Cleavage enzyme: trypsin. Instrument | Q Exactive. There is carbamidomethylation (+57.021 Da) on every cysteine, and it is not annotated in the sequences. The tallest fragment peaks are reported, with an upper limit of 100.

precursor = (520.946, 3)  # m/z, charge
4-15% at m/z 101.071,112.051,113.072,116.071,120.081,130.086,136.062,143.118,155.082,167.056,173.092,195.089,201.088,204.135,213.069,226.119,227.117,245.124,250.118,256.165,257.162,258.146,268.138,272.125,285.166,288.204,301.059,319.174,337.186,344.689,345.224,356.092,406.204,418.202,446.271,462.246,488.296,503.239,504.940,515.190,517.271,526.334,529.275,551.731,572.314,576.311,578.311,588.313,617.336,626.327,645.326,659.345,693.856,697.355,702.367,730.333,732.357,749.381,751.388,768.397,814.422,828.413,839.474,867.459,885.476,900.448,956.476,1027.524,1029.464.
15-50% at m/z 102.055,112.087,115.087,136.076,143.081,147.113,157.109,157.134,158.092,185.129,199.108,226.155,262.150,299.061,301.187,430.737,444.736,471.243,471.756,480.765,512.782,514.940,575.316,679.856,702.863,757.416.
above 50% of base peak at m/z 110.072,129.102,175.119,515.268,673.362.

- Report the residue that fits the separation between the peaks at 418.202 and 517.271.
  Gap: 99.069 | Match: valine (V) | Residue mass: 99.068

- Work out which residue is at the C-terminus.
  Arginine [R].

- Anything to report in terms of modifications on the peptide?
  Nope.

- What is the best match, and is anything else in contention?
  1. RSSSVAGSRPGLSGSR: 99%

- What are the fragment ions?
  112.09 [imm R-NH3], 157.11 [y1-H2O], 158.09 [y1-NH3], 175.12 [y1], 195.09 [y4-NH3++], 227.12 [b2-NH3], 245.12 [y2-NH3], 258.15 [internal SVA], 262.15 [y2], 319.17 [y3], 337.19 [y7++], 406.20 [y4], 418.20 [b4], 444.74 [b9++], 514.94 [parent-H2O+++], 515.27 [parent-NH3+++], 517.27 [b5], 572.31 [y12++], 576.31 [y6], 578.31 [b12++], 588.31 [b6], 617.34 [a7], 645.33 [b7], 659.35 [y14++], 673.36 [y7], 693.86 [b15++], 702.86 [y15++], 732.36 [b8], 956.48 [y10-NH3], 1027.52 [y11-NH3]

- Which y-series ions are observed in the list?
  y1, y2, y3, y4, y6, y7, y12, y14 and y15.

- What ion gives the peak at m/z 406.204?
  m/z 406.204 is labelled y4, which refers to the last 4 residues (SGSR), charge 1+.

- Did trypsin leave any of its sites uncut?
  1 skipped, after R1.